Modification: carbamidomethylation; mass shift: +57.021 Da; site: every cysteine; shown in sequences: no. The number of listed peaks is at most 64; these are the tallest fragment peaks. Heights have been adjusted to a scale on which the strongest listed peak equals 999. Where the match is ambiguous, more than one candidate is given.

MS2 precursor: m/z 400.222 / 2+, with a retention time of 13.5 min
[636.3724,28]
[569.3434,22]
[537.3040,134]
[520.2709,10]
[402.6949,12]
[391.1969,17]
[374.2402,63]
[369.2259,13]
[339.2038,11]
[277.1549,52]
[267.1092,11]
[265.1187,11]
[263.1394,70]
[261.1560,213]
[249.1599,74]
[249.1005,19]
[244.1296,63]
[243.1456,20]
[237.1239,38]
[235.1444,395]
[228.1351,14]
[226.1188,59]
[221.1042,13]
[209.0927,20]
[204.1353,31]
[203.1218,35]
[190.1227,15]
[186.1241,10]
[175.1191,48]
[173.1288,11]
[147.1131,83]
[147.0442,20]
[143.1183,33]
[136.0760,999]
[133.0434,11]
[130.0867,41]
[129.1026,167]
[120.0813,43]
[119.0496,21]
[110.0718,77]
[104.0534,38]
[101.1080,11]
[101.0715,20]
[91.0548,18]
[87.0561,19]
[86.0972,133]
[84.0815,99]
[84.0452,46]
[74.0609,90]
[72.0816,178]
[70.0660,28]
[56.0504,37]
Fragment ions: 72.0816 V immonium, 84.0815 K-NH3 immonium, 86.0972 L/I immonium, 101.1080 K immonium, 129.1026 y1-H2O, 130.0867 y1-NH3, 136.0760 Y immonium, 147.1131 y1, 186.1241 y2-H2O, 204.1353 y2, 235.1444 int. VY-CO, 243.1456 y3-H2O, 244.1296 y3-NH3, 249.1599 a2, 261.1560 y3, 263.1394 int. VY, 277.1549 b2, 636.3724 y6
Peptide: YLVYGGK
Confidence: high
Modifications: none
Formula: C39H58N8O10
Monoisotopic mass: 798.4276 Da
Explained intensity: 71%
Bond coverage: 5 of 6
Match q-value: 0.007
From protein: Peroxisomal membrane protein 2 (Pxmp2, D6REH1)
Stretches of unproven order: V3-Y4

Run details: Source species: Mus musculus. The study asks how glucose availability shapes the cargo of extracellular vesicles released by gastric cancer cells. GAN-KP mouse gastric cancer cells were cultured in normal glucose, high glucose or long-term high glucose (a model of chronic diabetes), and EVs from the conditioned media were profiled by proteomics and transcriptomics. Sample conditions: strain: GAN-KP gastric cancer cells; material: extracellular vesicles from conditioned medium. The protease used was trypsin. MS instrument: Q Exactive.